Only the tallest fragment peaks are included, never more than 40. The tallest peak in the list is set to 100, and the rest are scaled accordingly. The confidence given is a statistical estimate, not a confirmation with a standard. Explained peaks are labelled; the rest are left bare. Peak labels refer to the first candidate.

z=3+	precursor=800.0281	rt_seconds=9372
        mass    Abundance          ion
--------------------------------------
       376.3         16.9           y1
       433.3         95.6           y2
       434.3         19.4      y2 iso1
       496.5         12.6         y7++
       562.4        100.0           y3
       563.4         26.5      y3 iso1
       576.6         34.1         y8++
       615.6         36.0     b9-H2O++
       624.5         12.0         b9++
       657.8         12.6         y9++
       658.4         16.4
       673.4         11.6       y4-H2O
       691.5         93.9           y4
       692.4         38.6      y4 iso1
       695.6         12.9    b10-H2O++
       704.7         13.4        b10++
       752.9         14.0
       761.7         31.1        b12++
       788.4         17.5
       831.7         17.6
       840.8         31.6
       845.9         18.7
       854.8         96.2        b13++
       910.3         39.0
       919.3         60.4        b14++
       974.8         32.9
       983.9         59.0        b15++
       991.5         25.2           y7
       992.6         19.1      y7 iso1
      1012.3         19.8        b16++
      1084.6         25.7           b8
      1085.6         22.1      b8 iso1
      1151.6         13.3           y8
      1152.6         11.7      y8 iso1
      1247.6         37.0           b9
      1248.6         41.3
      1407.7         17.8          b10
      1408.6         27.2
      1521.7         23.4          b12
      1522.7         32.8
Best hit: [TMT6plex]-FDFDDGGTYC[Carbamidomethyl]GGWEEGK[TMT6plex] (0.99)
Elemental formula: C101[13C]8H150N22[15N]2O35S | Calculated mass: 2397.0625 Da | Precursor mass error: -0.0 ppm | Bond coverage: 8 of 16 | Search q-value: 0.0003 | From protein: Junctophilin-1 (JPH1, Q9HDC5) | Location: 6-22 | Precursor neutral mass: 2397.062 Da | Residues whose order the peaks leave open: F1-T8

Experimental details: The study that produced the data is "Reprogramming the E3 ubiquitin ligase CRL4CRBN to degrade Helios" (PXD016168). The specimen is from Homo sapiens. Sample details: run type: fraction series; strain: Jurkat; material: cells; health: T-cell acute lymphoblastic leukemia cell line; time: 4 hours; tmt channels: vehicle (DMSO) x3, ALV1 1 µM, ALV2 1 µM; fraction: 13. Protease for the digest: trypsin. Recorded with CID fragmentation (instrument: Orbitrap Fusion Lumos). Fragment masses are of low resolution, good to about 0.5 m/z.